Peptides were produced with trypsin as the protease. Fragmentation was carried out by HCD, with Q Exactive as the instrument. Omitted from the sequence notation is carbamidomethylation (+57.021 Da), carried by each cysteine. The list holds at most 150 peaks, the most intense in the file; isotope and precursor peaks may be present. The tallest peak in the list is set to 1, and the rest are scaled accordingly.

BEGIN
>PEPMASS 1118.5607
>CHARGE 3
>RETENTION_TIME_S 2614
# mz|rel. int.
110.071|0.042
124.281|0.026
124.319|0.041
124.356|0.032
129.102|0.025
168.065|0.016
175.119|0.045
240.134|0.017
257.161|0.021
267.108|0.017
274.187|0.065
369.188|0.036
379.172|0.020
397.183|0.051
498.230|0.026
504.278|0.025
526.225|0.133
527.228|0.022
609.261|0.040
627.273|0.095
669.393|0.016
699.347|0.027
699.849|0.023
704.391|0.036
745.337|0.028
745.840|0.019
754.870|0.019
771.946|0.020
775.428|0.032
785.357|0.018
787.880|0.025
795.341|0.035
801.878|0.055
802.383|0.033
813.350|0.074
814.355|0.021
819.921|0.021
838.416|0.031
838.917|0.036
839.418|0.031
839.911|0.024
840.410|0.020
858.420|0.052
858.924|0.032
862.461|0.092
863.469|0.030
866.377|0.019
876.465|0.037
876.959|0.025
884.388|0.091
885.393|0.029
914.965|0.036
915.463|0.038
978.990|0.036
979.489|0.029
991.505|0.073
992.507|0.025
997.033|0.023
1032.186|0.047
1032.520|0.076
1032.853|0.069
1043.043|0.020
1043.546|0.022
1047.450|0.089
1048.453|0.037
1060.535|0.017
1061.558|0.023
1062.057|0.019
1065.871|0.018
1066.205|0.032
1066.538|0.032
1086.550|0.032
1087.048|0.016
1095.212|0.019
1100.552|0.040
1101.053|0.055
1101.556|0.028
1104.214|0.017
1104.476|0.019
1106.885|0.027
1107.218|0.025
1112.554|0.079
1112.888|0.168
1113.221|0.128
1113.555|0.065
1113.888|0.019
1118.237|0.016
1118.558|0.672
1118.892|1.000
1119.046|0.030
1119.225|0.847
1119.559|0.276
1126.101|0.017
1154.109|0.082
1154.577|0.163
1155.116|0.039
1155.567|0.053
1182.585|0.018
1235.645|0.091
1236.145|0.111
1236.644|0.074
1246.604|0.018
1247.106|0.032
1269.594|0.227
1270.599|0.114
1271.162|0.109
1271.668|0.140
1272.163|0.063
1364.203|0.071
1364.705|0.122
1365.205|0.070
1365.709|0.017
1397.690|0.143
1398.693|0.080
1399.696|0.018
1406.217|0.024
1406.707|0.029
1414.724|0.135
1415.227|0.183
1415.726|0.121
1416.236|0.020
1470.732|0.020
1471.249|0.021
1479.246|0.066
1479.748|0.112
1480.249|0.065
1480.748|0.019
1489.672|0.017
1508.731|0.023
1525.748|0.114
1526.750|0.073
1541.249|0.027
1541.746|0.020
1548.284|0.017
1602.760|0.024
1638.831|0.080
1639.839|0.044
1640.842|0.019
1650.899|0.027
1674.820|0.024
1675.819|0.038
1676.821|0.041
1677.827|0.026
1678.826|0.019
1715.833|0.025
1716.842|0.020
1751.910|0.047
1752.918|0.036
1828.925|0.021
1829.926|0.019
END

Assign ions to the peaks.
{"175.119": "y1 +R", "274.187": "y2 +V", "504.278": "y4 +TE", "704.391": "y6 +SL", "775.428": "y7 +A", "862.461": "y8 +S", "991.505": "y9 +E", "1154.577": "y10 +Y", "1269.594": "y11 +D", "1397.690": "y12 +K", "699.347": "y12++", "1525.748": "y13 +Q", "1638.831": "y14 +L", "819.921": "y14++", "1751.910": "y15 +L", "876.465": "y15++", "997.033": "y17++ +QI", "1061.558": "y18++ +E", "1154.109": "y20++ +GK", "1235.645": "y21++ +Y", "1271.162": "y22++ +A", "1364.203": "y23++ +W", "1414.724": "y24++ +T", "1479.246": "y25++ +E", "1032.186": "y26+++ +H", "1065.871": "y27+++ +T", "397.183": "b4", "526.225": "b5 +E", "627.273": "b6 +T", "813.350": "b7 +W", "884.388": "b8 +A", "1047.450": "b9 +Y", "1104.476": "b10 +G", "1489.672": "b13 +KEQ", "745.337": "b13++", "1602.760": "b14 +I", "801.878": "b14++", "1715.833": "b15 +L", "858.420": "b15++", "1828.925": "b16 +L", "914.965": "b16++", "978.990": "b17++ +Q", "1043.043": "b18++ +K", "1100.552": "b19++ +D", "1246.604": "b21++ +YE", "257.161": "y2-NH3", "1508.731": "y13-NH3", "754.870": "y13-NH3++", "1406.217": "y24-NH3++", "1470.732": "y25-NH3++", "379.172": "b4-H2O", "609.261": "b6-H2O", "795.341": "b7-H2O", "866.377": "b8-H2O", "369.188": "a4", "498.230": "a5", "785.357": "a7", "1112.554": "precursor-H2O+++", "1118.558": "precursor+++", "267.108": "int. HE", "110.071": "immonium H", "527.228": "b5 iso1", "699.849": "y12++ iso1", "745.840": "b13++ iso1", "802.383": "b14++ iso1", "814.355": "b7 iso1", "858.924": "b15++ iso1", "863.469": "y8 iso1", "876.959": "y15++ iso1", "885.393": "b8 iso1", "915.463": "b16++ iso1", "979.489": "b17++ iso1", "992.507": "y9 iso1", "1032.520": "y26+++ iso1", "1032.853": "y26+++ iso2", "1043.546": "b18++ iso1", "1048.453": "b9 iso1", "1062.057": "y18++ iso1", "1066.205": "y27+++ iso1", "1066.538": "y27+++ iso2", "1101.053": "b19++ iso1", "1101.556": "b19++ iso2", "1112.888": "precursor-H2O+++ iso1", "1113.221": "precursor-H2O+++ iso2", "1113.555": "precursor-H2O+++ iso3", "1118.892": "precursor+++ iso1", "1119.225": "precursor+++ iso2", "1119.559": "precursor+++ iso3", "1236.145": "y21++ iso1", "1236.644": "y21++ iso2", "1247.106": "b21++ iso1", "1270.599": "y11 iso1", "1271.668": "y22++ iso1", "1272.163": "y22++ iso2", "1364.705": "y23++ iso1", "1365.205": "y23++ iso2", "1365.709": "y23++ iso3", "1398.693": "y12 iso1", "1399.696": "y12 iso2", "1406.707": "y24-NH3++ iso1", "1415.227": "y24++ iso1", "1415.726": "y24++ iso2", "1416.236": "y24++ iso3", "1479.748": "y25++ iso1", "1480.249": "y25++ iso2", "1480.748": "y25++ iso3", "1526.750": "y13 iso1", "1639.839": "y14 iso1", "1640.842": "y14 iso2", "1716.842": "b15 iso1", "1752.918": "y15 iso1", "1829.926": "b16 iso1"}

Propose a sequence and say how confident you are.
ASTHETWAYGKEQILLQKDYESASLTEVR, secure, 99%